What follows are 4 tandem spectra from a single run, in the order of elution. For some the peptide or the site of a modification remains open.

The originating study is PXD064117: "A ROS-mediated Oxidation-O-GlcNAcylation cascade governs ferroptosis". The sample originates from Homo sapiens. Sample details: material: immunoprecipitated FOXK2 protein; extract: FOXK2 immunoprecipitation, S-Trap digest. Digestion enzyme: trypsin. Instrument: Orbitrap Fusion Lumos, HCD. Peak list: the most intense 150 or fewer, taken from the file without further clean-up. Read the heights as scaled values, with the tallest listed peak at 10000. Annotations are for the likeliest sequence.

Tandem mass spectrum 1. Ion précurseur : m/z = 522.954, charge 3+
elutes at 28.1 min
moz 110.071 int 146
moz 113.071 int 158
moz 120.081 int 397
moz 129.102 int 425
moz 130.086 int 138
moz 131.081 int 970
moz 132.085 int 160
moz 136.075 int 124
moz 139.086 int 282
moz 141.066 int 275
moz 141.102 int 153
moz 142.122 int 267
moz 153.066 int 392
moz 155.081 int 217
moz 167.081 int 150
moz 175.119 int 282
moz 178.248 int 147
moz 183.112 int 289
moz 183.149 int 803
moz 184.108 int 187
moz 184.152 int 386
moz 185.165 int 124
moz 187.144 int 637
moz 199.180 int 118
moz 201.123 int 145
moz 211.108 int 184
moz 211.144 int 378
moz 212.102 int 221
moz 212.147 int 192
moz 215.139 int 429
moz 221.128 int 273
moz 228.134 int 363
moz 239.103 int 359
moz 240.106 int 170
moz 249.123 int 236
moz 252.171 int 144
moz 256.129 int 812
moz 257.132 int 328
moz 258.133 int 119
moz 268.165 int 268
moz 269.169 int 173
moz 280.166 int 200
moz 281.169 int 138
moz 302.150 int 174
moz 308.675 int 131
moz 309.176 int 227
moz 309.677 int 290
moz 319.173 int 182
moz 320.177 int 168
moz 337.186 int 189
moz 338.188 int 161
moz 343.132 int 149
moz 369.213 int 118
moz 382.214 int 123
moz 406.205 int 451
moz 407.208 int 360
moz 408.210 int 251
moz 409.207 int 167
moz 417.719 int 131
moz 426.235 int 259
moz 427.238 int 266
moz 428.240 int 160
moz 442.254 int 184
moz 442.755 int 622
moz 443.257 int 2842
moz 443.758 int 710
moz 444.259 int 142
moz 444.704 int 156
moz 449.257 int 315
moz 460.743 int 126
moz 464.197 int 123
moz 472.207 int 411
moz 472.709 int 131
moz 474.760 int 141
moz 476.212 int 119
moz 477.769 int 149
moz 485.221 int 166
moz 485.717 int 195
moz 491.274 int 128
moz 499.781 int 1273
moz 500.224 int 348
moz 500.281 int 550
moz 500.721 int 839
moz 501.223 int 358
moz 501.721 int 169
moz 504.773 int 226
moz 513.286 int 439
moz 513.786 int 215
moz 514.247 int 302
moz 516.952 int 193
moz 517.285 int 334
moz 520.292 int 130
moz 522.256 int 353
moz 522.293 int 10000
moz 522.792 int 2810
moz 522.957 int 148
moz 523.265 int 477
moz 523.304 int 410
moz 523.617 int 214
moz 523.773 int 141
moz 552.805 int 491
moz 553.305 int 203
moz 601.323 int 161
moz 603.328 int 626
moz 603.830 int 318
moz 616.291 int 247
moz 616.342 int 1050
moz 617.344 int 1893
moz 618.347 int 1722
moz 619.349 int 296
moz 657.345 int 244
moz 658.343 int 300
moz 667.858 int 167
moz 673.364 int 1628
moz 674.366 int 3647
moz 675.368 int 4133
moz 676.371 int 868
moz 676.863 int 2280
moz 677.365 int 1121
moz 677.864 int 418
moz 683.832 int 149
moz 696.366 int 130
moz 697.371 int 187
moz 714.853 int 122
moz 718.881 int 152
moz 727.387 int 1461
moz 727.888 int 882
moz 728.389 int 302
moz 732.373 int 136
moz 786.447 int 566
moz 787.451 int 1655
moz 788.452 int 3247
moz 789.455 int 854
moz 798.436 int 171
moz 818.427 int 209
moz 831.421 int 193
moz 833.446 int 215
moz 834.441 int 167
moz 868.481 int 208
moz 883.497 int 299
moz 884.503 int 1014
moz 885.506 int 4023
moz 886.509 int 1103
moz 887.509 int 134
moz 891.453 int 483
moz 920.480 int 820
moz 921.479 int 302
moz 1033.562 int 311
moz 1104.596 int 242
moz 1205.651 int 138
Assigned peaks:
- y6, 833.446
- y7 +S, 920.480
- y7^2, 460.743
- y8 +L, 1033.562
- y8^2, 517.285
- y9 +A, 1104.596
- y9^2, 552.805
- y10 +T, 1205.651
- y10^2, 603.328
- y11^2 +F, 676.863
- y12^2 +T, 727.387
- b2 +IT, 215.139
- y1-H2O, 129.102
- y1-NH3, 130.086
- y11-H2O^2, 667.858
- a2, 187.144
- p-H2O^3, 516.952
- p^3, 522.957
- imm F, 120.081
- y9^2 isotope, 553.305
- y10^2 isotope, 603.830
- y11^2 isotope, 677.365
- y11^2 2nd isotope, 677.864
- y12^2 isotope, 727.888
- y12^2 2nd isotope, 728.389
- y7 isotope, 921.479
Best match: ITFTALSSEKRE[Carbamidomethyl]K [30%]; else ITFTALSSE[Carbamidomethyl]KREK [30%]; else ITFTALSSEK[Carbamidomethyl]REK [10%]
These differ only in where the modification sits.

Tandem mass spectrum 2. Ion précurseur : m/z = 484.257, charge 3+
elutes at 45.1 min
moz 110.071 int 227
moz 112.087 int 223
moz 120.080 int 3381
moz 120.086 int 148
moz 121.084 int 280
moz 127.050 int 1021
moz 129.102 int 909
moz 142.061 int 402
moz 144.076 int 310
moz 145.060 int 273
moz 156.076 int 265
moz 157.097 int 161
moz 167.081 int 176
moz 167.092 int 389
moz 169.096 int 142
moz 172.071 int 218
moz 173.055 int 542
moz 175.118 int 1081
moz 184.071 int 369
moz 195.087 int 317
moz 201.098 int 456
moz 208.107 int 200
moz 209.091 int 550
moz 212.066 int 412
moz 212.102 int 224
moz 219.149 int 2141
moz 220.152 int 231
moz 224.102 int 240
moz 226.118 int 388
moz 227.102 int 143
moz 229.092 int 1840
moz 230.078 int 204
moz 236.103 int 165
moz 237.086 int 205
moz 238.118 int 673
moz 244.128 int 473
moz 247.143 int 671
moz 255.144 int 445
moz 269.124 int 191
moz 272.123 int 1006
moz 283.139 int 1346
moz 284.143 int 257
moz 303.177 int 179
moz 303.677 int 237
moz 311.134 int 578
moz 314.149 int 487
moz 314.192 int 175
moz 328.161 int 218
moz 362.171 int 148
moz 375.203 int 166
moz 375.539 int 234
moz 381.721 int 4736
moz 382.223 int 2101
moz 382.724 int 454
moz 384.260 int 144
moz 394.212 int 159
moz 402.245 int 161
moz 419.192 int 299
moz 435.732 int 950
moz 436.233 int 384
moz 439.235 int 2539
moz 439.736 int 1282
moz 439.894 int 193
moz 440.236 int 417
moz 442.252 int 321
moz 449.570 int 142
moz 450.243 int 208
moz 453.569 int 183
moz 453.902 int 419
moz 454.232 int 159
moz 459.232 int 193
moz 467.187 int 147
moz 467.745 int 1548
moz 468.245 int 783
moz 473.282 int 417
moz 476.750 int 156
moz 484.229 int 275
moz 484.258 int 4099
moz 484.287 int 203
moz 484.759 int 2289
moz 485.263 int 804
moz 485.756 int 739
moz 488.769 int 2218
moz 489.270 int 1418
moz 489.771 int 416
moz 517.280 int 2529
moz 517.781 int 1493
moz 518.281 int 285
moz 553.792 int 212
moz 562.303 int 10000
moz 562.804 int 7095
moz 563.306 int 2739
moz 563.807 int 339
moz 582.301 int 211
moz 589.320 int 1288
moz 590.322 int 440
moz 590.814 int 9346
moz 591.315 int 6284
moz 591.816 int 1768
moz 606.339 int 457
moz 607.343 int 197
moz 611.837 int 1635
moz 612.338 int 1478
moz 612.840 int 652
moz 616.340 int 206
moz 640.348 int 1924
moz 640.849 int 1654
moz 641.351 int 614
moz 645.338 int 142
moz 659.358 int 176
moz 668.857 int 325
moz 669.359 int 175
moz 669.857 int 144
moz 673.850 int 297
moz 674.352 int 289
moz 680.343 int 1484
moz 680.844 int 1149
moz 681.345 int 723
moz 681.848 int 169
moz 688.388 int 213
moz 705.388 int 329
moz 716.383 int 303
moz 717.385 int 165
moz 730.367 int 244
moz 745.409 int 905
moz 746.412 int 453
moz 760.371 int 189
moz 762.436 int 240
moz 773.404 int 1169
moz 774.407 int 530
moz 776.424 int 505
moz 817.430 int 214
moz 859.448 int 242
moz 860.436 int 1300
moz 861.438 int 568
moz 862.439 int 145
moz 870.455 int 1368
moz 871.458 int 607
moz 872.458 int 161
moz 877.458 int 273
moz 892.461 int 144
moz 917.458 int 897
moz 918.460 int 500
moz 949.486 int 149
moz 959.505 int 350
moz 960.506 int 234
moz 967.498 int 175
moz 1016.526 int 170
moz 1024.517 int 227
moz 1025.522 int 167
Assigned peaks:
- y1 +R, 175.118
- y4^2 +FQR, 303.677
- y6 +GV, 762.436
- y6^2, 381.721
- y7 +D, 877.458
- y7^2, 439.235
- y8^2 +V, 488.769
- y9^2 +F, 562.303
- y9^3, 375.203
- y10^2 +V, 611.837
- y11^2 +G, 640.348
- b1 +[Carbamidomethyl]-N, 172.071
- b2 +G, 229.092
- b3 +V, 328.161
- y2-NH3, 314.192
- y3-NH3, 442.252
- y4-NH3, 589.320
- y5-NH3, 688.388
- y6-NH3, 745.409
- y7-H2O, 859.448
- y7-NH3, 860.436
- y8-NH3, 959.505
- y9-NH3^2, 553.792
- b2-NH3, 212.066
- b3-NH3, 311.134
- a1, 144.076
- a2, 201.098
- p^3, 484.258
- internal-GV-CO, 129.102
- internal-DG-CO, 145.060
- internal-GV, 157.097
- internal-DG, 173.055
- internal-VF-CO, 219.149
- internal-VF, 247.143
- internal-VDG, 272.123
- internal-FVD, 362.171
- internal-FVDG, 419.192
- imm R-NH3, 112.087
- imm F, 120.080
- imm F isotope, 121.084
- internal-VF-CO isotope, 220.152
- y6^2 isotope, 382.223
- y6^2 2nd isotope, 382.724
- y7^2 isotope, 439.736
- y7^2 2nd isotope, 440.236
- y8^2 isotope, 489.270
- y8^2 2nd isotope, 489.771
- y9^2 isotope, 562.804
- y9^2 2nd isotope, 563.306
- y9^2 3rd isotope, 563.807
- y4-NH3 isotope, 590.322
- y10^2 isotope, 612.338
- y10^2 2nd isotope, 612.840
- y11^2 isotope, 640.849
- y11^2 2nd isotope, 641.351
- y6-NH3 isotope, 746.412
- y7-NH3 isotope, 861.438
- y7-NH3 2nd isotope, 862.439
- y8-NH3 isotope, 960.506
Best match: [Carbamidomethyl]-NGVFVDGVFQRR [85%]
Monoisotopic mass: 1449.7477 Da
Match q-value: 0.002
Residues the ladder does not order: G7-V8, F9-R11

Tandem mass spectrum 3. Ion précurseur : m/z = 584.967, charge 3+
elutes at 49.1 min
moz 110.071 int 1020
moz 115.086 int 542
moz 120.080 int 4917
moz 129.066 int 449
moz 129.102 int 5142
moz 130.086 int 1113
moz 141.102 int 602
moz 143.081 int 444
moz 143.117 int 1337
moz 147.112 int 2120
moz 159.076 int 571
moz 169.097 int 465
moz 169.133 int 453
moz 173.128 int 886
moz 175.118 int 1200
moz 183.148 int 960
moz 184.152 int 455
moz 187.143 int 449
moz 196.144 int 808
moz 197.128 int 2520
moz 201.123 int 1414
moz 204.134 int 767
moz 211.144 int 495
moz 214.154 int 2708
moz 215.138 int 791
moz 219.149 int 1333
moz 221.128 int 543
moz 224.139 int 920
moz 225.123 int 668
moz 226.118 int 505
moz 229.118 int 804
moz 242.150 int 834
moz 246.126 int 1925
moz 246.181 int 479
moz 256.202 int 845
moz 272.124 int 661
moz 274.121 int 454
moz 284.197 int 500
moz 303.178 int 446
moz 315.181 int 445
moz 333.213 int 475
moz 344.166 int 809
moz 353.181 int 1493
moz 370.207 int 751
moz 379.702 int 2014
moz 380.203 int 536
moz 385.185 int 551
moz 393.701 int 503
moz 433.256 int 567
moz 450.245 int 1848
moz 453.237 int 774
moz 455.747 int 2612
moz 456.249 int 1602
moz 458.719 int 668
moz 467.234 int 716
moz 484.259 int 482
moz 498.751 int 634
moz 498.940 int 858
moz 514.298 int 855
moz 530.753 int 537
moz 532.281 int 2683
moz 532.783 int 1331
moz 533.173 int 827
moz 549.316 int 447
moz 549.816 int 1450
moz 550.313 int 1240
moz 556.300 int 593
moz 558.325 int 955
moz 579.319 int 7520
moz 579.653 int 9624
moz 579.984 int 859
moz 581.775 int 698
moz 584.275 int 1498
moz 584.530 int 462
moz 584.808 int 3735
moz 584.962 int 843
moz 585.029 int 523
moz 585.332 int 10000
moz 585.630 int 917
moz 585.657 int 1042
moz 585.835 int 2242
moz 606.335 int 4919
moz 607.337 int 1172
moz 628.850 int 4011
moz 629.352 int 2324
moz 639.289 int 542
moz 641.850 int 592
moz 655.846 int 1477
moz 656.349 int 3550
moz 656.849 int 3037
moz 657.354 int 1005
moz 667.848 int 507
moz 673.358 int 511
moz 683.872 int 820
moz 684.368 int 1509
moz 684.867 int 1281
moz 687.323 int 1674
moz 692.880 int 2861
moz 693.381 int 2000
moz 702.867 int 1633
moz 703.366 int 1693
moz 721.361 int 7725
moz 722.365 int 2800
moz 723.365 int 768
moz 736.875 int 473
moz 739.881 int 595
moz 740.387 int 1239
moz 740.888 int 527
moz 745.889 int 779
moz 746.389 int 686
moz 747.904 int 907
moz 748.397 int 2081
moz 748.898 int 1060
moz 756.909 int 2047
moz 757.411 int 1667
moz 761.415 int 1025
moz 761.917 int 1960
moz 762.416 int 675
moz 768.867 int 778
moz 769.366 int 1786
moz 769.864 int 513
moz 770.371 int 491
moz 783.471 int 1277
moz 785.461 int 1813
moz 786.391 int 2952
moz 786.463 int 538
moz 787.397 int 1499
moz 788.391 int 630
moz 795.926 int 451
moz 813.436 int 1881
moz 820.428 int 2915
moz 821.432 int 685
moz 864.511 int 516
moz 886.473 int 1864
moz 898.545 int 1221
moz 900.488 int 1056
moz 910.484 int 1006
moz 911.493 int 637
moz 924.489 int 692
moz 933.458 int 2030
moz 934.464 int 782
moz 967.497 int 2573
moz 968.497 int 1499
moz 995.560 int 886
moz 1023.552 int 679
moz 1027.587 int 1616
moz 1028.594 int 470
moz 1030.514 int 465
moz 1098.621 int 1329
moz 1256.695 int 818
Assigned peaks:
- y1 +R, 175.118
- y2 +Q, 303.178
- y3 +F, 450.245
- y4 +V, 549.316
- y5 +G, 606.335
- y6 +D, 721.361
- y7 +V, 820.428
- y8 +F, 967.497
- y13^2, 740.387
- b2 +C[Carbamidomethyl]L, 274.121
- b6, 687.323
- b6^2, 344.166
- b7 +V, 786.391
- b7^2, 393.701
- b8 +F, 933.458
- b8^2, 467.234
- y4-NH3, 532.281
- y12-H2O^2, 702.867
- y12-NH3^2, 703.366
- b7-NH3, 769.366
- b7-NH3^2, 385.185
- b8-NH3^2, 458.719
- a2, 246.126
- p^3, 584.962
- internal-VDG, 272.124
- imm F, 120.080
- y5 isotope, 607.337
- y6 isotope, 722.365
- y6 2nd isotope, 723.365
- y13^2 isotope, 740.888
- b7-NH3 isotope, 770.371
- b7 isotope, 787.397
- y7 isotope, 821.432
- b8 isotope, 934.464
- y8 isotope, 968.497
Best match: C[Carbamidomethyl]LGK[Carbamidomethyl]NGVFVDGVFQR [65%]

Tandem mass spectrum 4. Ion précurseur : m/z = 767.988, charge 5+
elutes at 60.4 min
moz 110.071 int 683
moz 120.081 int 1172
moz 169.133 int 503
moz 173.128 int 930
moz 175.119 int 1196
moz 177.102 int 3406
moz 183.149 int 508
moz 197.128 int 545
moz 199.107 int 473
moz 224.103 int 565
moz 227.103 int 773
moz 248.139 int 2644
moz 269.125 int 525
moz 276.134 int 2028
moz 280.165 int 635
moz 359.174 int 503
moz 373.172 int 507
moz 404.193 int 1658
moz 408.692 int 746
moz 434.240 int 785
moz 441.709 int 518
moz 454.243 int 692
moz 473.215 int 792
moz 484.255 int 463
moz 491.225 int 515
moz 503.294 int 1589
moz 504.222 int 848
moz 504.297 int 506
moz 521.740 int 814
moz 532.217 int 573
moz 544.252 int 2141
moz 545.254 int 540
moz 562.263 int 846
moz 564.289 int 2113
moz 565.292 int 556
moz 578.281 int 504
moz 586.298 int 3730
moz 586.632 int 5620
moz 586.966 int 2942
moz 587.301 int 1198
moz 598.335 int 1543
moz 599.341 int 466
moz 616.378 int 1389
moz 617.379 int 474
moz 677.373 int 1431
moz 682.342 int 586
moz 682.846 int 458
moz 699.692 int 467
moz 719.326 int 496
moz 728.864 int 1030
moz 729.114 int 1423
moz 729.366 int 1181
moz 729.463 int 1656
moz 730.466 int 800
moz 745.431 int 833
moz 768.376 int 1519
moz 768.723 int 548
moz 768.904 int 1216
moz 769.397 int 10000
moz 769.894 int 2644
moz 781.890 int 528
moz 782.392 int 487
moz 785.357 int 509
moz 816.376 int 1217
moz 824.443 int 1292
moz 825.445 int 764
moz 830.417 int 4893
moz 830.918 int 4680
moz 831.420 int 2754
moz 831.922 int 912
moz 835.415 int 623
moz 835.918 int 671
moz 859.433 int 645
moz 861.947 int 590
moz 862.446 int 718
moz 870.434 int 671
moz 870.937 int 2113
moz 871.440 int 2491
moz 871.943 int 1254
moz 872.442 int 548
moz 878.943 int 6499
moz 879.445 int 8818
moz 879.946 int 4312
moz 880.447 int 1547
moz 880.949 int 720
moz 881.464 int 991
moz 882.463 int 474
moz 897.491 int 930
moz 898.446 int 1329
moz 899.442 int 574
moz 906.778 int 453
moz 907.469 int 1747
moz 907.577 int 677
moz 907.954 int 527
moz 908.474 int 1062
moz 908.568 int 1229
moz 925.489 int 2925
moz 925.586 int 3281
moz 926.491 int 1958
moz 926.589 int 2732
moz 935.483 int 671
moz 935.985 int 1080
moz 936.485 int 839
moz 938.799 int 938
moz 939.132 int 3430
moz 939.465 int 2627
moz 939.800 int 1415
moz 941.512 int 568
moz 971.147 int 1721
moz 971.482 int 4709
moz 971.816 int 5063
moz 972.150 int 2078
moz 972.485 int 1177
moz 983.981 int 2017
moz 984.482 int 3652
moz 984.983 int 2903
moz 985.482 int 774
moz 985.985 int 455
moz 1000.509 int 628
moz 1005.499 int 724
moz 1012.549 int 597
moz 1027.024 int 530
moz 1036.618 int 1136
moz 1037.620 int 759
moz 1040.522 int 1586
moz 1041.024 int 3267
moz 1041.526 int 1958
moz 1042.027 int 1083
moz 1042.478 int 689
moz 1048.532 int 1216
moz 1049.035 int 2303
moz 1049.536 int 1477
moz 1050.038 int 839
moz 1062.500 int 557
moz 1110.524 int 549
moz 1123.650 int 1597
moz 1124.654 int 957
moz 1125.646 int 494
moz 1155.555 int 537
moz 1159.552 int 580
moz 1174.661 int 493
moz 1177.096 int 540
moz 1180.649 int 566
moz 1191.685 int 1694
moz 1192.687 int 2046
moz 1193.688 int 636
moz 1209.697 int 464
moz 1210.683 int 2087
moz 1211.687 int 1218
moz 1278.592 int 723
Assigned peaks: no assignments
Best match: unidentified